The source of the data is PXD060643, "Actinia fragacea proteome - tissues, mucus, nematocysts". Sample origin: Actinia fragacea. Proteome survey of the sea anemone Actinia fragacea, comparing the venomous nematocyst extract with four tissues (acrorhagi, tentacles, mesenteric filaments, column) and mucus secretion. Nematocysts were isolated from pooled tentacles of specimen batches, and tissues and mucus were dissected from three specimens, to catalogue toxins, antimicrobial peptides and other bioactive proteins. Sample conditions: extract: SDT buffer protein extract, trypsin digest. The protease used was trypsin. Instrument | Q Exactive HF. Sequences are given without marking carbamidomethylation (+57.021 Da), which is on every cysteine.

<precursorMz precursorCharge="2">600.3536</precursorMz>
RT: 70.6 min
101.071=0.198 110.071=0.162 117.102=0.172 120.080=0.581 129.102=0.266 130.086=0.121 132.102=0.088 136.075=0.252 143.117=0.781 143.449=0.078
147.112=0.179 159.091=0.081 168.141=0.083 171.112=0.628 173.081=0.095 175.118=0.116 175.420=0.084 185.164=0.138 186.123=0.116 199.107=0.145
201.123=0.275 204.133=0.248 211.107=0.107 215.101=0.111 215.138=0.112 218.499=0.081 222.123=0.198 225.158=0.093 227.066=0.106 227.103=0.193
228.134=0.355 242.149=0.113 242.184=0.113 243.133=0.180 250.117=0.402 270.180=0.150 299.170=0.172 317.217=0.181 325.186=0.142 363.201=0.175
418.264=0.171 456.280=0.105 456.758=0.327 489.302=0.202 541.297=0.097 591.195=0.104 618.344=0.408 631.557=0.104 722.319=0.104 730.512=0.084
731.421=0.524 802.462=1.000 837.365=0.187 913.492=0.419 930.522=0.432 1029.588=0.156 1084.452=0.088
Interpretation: GIVQAIEATLGK (almost certain)
Mods: none
Calculated monoisotopic mass: 1198.6921 Da
Precursor error: +0.4 ppm
Intensity explained: 60%
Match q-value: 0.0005
Protein: Uncharacterized protein LOC116302491 (LOC116302491, A0A6P8ILJ9)
Observed mass: 1198.693 Da
Fragment matches:
101.071=0.198(imm. Q) 110.071=0.162(none) 117.102=0.172(none) 120.080=0.581(none) 129.102=0.266(y_1-H2O) 130.086=0.121(y_1-NH3) 132.102=0.088(none) 136.075=0.252(none) 143.117=0.781(a_2) 143.449=0.078(none)
147.112=0.179(y_1) 159.091=0.081(none) 168.141=0.083(none) 171.112=0.628(b_2) 173.081=0.095(none) 175.118=0.116(none) 175.420=0.084(none) 185.164=0.138(none) 186.123=0.116(y_2-H2O) 199.107=0.145(none)
201.123=0.275(none) 204.133=0.248(y_2) 211.107=0.107(none) 215.101=0.111(none) 215.138=0.112(int(TL)) 218.499=0.081(none) 222.123=0.198(none) 225.158=0.093(none) 227.066=0.106(none) 227.103=0.193(none)
228.134=0.355(int(VQ)) 242.149=0.113(none) 242.184=0.113(a_3) 243.133=0.180(int(IE)) 250.117=0.402(none) 270.180=0.150(b_3) 299.170=0.172(int(VQA)) 317.217=0.181(y_3) 325.186=0.142(none) 363.201=0.175(none)
418.264=0.171(y_4) 456.280=0.105(none) 456.758=0.327(y_9-H2O++) 489.302=0.202(y_5) 541.297=0.097(none) 591.195=0.104(none) 618.344=0.408(y_6) 631.557=0.104(none) 722.319=0.104(none) 730.512=0.084(none)
731.421=0.524(y_7) 802.462=1.000(y_8) 837.365=0.187(none) 913.492=0.419(y_9-NH3) 930.522=0.432(y_9) 1029.588=0.156(y_10) 1084.452=0.088(none)